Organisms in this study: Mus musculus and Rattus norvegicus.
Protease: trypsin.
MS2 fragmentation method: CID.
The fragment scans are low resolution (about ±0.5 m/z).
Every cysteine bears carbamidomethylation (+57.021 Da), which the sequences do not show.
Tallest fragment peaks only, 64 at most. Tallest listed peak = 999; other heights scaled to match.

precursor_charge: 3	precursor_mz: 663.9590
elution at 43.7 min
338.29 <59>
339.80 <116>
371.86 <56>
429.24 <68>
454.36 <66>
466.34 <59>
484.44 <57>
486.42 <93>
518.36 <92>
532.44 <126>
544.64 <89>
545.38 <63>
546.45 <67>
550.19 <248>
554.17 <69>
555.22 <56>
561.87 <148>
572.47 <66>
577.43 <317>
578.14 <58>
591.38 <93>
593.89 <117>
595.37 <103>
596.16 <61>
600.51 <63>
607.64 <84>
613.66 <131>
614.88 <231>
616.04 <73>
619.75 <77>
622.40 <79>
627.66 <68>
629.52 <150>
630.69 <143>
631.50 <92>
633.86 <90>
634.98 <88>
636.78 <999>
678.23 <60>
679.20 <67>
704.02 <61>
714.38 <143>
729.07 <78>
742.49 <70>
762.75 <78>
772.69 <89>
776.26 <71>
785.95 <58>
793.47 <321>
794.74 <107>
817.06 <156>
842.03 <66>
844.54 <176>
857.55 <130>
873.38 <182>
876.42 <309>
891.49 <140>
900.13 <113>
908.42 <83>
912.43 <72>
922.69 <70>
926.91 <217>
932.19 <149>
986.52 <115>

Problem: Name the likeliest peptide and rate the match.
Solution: HTYTSWDLEDM(ox)EKYR, 99%

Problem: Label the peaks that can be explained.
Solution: y2 at 338.29, y3 at 466.34, y4-H2O at 577.43, y4 at 595.37, y5 at 742.49, y6 at 857.55, y13^2+ at 876.42, b7 at 891.49, b14^2+ at 908.42, y14^2+ at 926.91, y7 at 986.52

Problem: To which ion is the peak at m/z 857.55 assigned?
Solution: Ion: y6. m/z: 857.55. Corresponds to the last 6 residues (DMEKYR), charge 1+.